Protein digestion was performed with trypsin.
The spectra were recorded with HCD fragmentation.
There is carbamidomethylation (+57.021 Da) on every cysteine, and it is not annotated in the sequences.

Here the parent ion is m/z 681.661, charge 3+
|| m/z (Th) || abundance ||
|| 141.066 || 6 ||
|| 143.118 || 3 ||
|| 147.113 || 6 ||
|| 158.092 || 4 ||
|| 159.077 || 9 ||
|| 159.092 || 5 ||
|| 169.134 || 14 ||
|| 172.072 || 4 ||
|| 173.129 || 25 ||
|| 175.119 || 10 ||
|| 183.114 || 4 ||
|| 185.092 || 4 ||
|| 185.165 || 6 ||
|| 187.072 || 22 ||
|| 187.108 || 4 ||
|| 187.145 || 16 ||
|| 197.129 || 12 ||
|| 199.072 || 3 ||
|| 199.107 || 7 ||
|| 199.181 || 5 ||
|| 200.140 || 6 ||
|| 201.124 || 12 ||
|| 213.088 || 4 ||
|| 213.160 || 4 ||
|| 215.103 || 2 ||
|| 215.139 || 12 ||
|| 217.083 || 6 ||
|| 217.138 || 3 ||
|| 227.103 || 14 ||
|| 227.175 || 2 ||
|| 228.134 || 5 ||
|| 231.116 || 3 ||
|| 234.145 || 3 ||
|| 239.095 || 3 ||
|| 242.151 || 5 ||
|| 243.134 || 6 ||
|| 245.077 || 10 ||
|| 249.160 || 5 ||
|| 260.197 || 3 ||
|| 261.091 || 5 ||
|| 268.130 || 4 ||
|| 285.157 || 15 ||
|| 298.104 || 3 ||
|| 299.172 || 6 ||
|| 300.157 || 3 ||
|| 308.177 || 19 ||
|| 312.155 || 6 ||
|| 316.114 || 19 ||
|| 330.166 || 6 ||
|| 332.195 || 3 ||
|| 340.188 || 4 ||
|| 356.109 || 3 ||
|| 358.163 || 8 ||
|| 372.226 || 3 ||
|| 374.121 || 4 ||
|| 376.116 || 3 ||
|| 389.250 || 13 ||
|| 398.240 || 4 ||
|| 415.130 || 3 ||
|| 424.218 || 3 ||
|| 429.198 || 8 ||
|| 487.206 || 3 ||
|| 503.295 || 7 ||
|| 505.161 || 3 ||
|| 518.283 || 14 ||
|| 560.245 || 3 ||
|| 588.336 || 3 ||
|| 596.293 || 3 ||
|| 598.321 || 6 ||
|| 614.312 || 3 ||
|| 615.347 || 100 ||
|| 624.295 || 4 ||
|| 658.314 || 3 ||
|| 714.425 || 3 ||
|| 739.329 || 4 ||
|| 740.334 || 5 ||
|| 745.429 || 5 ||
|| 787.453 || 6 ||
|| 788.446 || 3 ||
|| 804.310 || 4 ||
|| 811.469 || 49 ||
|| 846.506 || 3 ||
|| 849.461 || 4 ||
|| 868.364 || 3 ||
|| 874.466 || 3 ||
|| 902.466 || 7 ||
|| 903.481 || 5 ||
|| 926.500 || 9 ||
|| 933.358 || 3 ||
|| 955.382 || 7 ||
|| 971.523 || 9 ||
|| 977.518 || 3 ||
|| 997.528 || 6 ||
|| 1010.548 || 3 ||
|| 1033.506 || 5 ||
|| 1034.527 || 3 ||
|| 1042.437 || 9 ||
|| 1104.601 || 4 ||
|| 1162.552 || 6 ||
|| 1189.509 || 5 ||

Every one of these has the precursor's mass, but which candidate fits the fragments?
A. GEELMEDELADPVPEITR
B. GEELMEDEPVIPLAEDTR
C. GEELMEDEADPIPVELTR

Candidate A.

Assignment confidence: 0.99
Peaks accounted for: 175.119 (y1), 389.250 (y3), 615.347 (y5), 308.177 (y5^2+), 811.469 (y7), 926.500 (y8), 997.528 (y9), 187.072 (b2), 316.114 (b3), 429.198 (b4), 560.245 (b5), 804.310 (b7), 933.358 (b8), 158.092 (y1-NH3), 372.226 (y3-NH3), 598.321 (y5-NH3), 299.172 (y5-H2O^2+), 298.104 (b3-H2O), 159.077 (a2), 169.134 (PV-CO internal), 185.092 (DP-CO internal), 187.145 (IT-CO internal), 197.129 (PV internal), 199.107 (PE-CO internal), 213.088 (DP internal), 215.139 (IT internal), 217.083 (ED-CO internal), 227.103 (PE internal), 243.134 (EL internal), 245.077 (ED internal), 261.091 (ME internal), 300.157 (LAD internal), 312.155 (DPV internal), 340.188 (PEI internal), 356.109 (EDE-H2O internal), 358.163 (DEL internal), 374.121 (EDE internal), 376.116 (MED internal), 487.206 (EDEL internal), 505.161 (MEDE internal)